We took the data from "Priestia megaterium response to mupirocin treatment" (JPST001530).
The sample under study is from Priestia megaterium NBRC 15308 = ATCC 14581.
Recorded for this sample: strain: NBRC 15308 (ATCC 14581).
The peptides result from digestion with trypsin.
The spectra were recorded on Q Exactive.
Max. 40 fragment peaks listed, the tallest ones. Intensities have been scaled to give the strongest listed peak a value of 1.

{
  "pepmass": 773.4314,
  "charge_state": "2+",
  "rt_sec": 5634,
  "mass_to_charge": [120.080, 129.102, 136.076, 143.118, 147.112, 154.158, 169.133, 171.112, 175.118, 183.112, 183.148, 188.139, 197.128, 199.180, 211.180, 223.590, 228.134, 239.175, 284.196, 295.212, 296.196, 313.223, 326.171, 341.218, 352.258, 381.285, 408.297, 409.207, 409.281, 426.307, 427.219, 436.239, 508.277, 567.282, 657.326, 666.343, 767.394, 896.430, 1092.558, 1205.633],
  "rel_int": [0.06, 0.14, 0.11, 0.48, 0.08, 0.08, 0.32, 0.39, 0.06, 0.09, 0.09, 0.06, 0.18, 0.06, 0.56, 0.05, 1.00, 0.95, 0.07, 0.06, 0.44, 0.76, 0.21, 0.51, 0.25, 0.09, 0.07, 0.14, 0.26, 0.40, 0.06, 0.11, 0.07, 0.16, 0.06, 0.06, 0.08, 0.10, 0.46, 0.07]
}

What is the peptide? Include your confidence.
GLGLLPVETVMTTSK
Chance of being right: 0.99

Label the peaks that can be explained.
129.102 -> y1-H2O | 143.118 -> a2 | 147.112 -> y1 | 171.112 -> b2 | 228.134 -> b3 | 284.196 -> internal LGL | 313.223 -> a4 | 326.171 -> internal PVE | 341.218 -> b4 | 427.219 -> internal PVET | 436.239 -> y4 | 567.282 -> y5 | 657.326 -> internal PVETVM | 666.343 -> y6 | 767.394 -> y7 | 896.430 -> y8 | 1092.558 -> y10 | 1205.633 -> y11

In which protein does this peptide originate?
Cobyric acid synthase (cobQ, A0A0B6AM05), residues 362 to 376.

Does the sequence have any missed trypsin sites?
There are none.

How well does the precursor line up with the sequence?
The theoretical m/z is 773.4315, which gives an error of -0.1 ppm.